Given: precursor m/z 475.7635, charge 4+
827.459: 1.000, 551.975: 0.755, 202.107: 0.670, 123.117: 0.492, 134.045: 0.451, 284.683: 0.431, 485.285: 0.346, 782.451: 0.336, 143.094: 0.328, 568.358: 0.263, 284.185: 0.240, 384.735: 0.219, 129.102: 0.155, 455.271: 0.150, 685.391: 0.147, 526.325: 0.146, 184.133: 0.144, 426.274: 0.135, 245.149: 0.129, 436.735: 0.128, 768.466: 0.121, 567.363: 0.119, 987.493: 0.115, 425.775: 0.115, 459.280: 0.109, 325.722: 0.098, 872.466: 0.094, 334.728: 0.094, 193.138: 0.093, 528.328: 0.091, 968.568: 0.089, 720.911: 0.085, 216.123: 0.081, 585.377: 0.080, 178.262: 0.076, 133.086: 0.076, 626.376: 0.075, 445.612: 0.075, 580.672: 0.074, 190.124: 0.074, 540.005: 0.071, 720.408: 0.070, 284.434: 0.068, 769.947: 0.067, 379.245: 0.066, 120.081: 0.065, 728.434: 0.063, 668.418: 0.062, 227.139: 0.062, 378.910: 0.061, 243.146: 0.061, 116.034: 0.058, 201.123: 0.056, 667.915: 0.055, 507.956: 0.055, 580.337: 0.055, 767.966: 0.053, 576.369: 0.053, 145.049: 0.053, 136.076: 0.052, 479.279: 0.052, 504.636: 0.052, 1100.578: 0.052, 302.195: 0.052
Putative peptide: VRAQLVDMKRLEVDID (0.90)
Mods: none | Chemical formula: C81H142N24O26S | Precursor error: +0.1 ppm | Backbone bonds with an ion: 7 of 15 | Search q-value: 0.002 | Organism: Homo sapiens | Measured neutral mass: 1899.025 Da | Order taken from the database: V1-Q4, V6-D7, M8-E12
Interpreted peaks:
| m/z | ion |
|---|---|
| 116.034 | y1-H2O |
| 120.081 | b2-NH3++ |
| 134.045 | y1 |
| 284.683 | b5++ |
| 455.271 | b4 |
| 551.975 | b14+++ |
| 568.358 | b5 |
| 720.408 | b12++ |
| 720.911 | b12++ iso1 |
| 769.947 | b13++ |
| 782.451 | b7 |
| 827.459 | b14++ |
| 1100.578 | y9-H2O |

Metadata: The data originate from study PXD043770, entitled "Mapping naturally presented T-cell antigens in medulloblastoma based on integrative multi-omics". Sample source (organism): Homo sapiens. Recorded for this sample: material: brain tumor tissue; clinical group: medulloblastoma; extract: HLA class II immunoprecipitation (Tü39 and L243). No protease was added before measurement. MS instrument: Orbitrap Fusion Lumos | fragmentation: HCD.